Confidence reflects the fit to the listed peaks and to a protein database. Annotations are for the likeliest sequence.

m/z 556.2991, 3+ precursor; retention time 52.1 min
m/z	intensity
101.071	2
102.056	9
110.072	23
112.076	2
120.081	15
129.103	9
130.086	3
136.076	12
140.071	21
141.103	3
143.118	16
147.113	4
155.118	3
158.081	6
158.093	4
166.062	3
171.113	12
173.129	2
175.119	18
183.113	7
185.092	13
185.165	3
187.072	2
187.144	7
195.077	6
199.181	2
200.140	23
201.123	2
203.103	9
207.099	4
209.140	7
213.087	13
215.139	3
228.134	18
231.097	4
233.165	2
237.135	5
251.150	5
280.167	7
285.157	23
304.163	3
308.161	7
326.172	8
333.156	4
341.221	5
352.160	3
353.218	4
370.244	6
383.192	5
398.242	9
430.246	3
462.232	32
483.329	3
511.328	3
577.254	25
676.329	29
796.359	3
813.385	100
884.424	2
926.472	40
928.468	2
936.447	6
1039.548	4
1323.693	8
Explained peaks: {"y1 +R": 175.119, "y2 +E": 304.163, "y4 +AS": 462.232, "y5 +D": 577.254, "y6 +V": 676.329, "y7 +H": 813.385, "y8 +I": 926.472, "y9 +I": 1039.548, "y12 +GLN": 1323.693, "b2 +ET": 231.097, "y1-NH3": 158.093, "y7-NH3": 796.359, "b2-H2O": 213.087, "b3-H2O": 326.172, "b4-H2O": 383.192, "a1": 102.056, "a2": 203.103, "internal LG-CO": 143.118, "internal LG": 171.113, "internal DA": 187.072, "internal TL-CO": 187.144, "internal LN-CO": 200.140, "internal HV-CO": 209.140, "internal TL": 215.139, "internal LN": 228.134, "internal HV": 237.135, "internal IH": 251.150, "internal GLN": 285.157, "internal LNI": 341.221, "internal HVD": 352.160, "internal LGLN": 398.242, "immonium H": 110.072}
Match: ETLGLNIIHVDASER
Confidence: 99%
Mods: none | Explained intensity: 73% | Bond coverage: 10 of 14 | Protein: GMP synthase [glutamine-hydrolyzing] (guaA, A0AA87NSI4) | Position in protein: 270-284 | Measured neutral mass: 1665.875 Da | Residues the ladder does not order: E1-T2, G4-N6, A12-S13

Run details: enzyme=trypsin. The data come from Q Exactive.